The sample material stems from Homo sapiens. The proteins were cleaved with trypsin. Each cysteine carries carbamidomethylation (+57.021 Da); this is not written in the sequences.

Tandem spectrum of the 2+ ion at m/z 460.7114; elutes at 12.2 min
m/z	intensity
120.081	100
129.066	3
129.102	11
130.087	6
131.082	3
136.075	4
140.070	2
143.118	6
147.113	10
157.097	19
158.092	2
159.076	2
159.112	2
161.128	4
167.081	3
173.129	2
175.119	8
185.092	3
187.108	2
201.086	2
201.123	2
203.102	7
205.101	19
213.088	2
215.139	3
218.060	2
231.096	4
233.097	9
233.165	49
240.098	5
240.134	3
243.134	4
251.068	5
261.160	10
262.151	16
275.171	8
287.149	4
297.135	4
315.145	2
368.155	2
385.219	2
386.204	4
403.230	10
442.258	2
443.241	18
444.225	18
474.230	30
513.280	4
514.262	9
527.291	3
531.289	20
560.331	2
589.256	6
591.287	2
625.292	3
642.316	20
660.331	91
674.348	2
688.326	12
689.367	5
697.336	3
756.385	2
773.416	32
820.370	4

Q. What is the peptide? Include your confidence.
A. TMVDPN[Deamidated]SR, probability 98%

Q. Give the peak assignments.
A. 158.092 (y1-NH3+), 175.119 (y1+), 205.101 (a2+), 233.097 (b2+), 262.151 (y2+), 474.230 (y4+), 589.256 (y5+), 688.326 (y6+)

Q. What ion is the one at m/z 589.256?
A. For m/z 589.256, the assignment is y5+: the last 5 residues (DPNSR), charge 1+.

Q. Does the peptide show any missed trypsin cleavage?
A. Missed cleavages: none.